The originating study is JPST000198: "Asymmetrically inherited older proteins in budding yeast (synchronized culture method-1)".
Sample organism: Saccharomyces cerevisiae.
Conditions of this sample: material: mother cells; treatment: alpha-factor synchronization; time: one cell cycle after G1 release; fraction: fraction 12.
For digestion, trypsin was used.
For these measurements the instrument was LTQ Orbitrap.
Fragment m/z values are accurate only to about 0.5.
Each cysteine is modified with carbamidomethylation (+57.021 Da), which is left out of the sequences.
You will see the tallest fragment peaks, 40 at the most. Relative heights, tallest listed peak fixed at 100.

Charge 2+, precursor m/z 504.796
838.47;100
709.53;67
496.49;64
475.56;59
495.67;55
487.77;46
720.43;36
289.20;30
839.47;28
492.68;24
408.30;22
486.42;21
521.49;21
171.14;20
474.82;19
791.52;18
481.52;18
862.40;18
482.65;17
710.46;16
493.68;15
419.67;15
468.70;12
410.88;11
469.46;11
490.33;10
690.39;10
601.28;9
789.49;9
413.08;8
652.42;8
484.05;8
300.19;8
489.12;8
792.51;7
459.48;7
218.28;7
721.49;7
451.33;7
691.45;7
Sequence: GIEGMILAAK[Label:13C(6)] (99%)
Molecular formula: C38[13C]6H79N11O13S
Calculated monoisotopic mass: 1007.5781 Da
Explained intensity: 43%
Species: Saccharomyces cerevisiae
Measured neutral mass: 1007.577 Da
Residues whose order the peaks leave open: G1-I2, L7-K10
Peaks accounted for:
- 838.47: y(8)
- 709.53: y(7)
- 495.67: parent-H2O(2+)
- 839.47: y(8) iso1
- 408.30: y(4)
- 521.49: y(5)
- 171.14: b(2)
- 710.46: y(7) iso1
- 419.67: y(8)(2+)
- 410.88: y(8)-H2O(2+)
- 601.28: b(6)
- 652.42: y(6)
- 300.19: b(3)